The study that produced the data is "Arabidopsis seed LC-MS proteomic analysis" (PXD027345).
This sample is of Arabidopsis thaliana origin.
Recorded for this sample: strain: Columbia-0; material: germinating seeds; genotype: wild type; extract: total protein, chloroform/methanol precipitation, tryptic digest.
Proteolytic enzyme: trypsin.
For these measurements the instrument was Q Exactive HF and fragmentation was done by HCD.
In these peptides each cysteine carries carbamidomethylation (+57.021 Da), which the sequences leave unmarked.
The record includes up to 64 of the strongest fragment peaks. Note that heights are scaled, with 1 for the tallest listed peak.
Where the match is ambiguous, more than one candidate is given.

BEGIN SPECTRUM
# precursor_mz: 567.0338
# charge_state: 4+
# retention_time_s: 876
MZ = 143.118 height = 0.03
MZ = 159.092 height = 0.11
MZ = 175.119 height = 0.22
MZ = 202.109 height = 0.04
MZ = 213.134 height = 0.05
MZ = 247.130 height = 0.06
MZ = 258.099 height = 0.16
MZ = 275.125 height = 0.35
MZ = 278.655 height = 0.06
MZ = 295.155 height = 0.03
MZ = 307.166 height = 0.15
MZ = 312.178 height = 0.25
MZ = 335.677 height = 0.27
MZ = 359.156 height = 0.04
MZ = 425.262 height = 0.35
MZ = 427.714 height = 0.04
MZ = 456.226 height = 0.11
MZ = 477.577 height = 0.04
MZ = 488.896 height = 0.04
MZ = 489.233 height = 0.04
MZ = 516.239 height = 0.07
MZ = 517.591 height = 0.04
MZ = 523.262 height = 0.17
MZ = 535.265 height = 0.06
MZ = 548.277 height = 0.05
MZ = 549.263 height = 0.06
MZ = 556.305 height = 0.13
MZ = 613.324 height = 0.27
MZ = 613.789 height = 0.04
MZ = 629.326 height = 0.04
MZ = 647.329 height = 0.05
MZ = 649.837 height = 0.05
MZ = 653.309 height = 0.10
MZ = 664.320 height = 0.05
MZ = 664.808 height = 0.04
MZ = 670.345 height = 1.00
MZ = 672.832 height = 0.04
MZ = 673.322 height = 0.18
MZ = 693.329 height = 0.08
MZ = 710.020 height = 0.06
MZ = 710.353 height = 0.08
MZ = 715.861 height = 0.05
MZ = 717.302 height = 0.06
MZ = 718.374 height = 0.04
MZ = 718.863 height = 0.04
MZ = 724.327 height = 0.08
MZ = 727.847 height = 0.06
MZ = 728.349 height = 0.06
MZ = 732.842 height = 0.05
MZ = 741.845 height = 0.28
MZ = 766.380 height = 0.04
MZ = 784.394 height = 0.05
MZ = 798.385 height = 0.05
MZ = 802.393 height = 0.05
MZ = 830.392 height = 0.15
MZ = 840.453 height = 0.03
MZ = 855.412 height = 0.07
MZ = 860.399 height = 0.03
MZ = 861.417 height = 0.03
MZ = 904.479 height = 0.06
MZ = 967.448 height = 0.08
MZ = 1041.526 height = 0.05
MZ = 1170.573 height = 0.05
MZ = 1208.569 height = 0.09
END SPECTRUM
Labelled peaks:
- y1, 175.12
- y2, 312.18
- y3, 425.26
- y3++, 213.13
- y4, 556.31
- y4++, 278.66
- y5, 613.32
- y5++, 307.17
- y6, 670.35
- y6++, 335.68
- y8, 840.45
- y11, 1041.53
- y12, 1170.57
- y13++, 649.84
- y20+++, 710.02
- b2, 275.13
- b6, 717.30
- b6++, 359.16
- b7, 830.39
- b8, 967.45
- b9++, 548.28
- b14++, 741.85
- b15++, 798.39
- b17++, 855.41
- y2-NH3, 295.16
- b14-H2O++, 732.84
- a2, 247.13
- a7, 802.39
- y20+++ M+1, 710.35
Candidates, best first:
1. HHGQEQLHKESGGGLGGMLHR, 99%
Elemental formula: C94H149N35O29S
Monoisotopic mass: 2264.0981 Da
Share of listed intensity explained: 66%
Bond coverage: 15 of 20
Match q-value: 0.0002
Observed mass: 2264.106 Da
Residues whose order the peaks leave open: G3-Q6, S11-G13